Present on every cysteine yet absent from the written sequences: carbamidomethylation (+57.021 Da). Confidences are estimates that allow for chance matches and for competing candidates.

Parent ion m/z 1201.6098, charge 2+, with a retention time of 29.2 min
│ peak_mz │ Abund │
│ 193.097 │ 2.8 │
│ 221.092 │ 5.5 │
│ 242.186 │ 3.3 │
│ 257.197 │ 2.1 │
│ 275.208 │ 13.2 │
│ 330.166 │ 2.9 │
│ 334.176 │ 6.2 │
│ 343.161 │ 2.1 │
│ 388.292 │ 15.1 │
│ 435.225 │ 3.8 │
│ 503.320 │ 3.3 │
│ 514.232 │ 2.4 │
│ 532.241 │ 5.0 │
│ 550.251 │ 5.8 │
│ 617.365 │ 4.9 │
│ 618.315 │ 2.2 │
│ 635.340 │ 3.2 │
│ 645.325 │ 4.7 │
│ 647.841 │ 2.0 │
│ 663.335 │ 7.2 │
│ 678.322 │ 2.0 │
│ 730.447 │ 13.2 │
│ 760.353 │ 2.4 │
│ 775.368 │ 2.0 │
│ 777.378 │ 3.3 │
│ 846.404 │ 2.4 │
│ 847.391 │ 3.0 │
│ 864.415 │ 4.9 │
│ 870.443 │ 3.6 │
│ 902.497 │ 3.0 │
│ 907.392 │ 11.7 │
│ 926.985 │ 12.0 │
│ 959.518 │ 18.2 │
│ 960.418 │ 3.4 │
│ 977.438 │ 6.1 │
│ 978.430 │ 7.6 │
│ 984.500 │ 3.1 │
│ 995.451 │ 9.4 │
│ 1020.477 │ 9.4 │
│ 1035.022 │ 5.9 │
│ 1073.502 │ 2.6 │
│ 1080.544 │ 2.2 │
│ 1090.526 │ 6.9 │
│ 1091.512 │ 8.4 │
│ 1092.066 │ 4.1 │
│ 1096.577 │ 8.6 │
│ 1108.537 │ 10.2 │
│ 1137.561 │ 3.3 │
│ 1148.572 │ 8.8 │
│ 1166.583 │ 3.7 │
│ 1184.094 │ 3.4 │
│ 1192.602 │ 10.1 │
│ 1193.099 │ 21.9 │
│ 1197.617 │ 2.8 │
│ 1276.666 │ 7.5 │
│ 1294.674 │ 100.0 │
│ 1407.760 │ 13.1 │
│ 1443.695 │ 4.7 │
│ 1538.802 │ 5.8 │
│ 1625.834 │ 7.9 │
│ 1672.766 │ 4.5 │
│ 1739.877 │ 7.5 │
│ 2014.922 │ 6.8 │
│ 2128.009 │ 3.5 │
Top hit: GYLTDLNSMIPTHGGDINDIKK 0.99
Formula: C104H168N28O35S
Precursor error: +4.3 ppm
Cleavages seen: 18 of 21
Protein match: Pre-mRNA-processing factor 6 (PRPF6, O94906)
Location: 272-293
Organism: Homo sapiens
Residues the ladder does not order: G1-Y2, G15-D16
Marked peaks: a2 at 193.10; b2 at 221.09; internal-IK at 242.19; y2-H2O at 257.20; y2 at 275.21; internal-LTD at 330.17; b3 at 334.18; internal-DLN at 343.16; y3 at 388.29; b4 at 435.23; y4 at 503.32; b5-H2O at 532.24; b5 at 550.25; y5 at 617.37; a6 at 635.34; b6-H2O at 645.33; y12(2+) at 647.84; b6 at 663.34; y6 at 730.45; b7-NH3 at 760.35; b7 at 777.38; b8-H2O at 846.40; b8-NH3 at 847.39; b8 at 864.42; y16(2+) at 870.44; y8 at 902.50; y17(2+) at 926.99; y9 at 959.52; b9-H2O at 977.44; b9-NH3 at 978.43; y18(2+) at 984.50; b9 at 995.45; y19(2+) at 1035.02; a10 at 1080.54; b10-H2O at 1090.53; b10-NH3 at 1091.51; y10 at 1096.58; b10 at 1108.54; p-H2O(2+) at 1192.60; p-NH3(2+) at 1193.10; y11 at 1197.62; y12-H2O at 1276.67; y12 at 1294.67; y13 at 1407.76; b13 at 1443.70; y14 at 1538.80; y15 at 1625.83; b16 at 1672.77; y16 at 1739.88; b19 at 2014.92; b20 at 2128.01

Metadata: The analysed material came from Homo sapiens. Digestion: trypsin. Peptide fragmentation: HCD.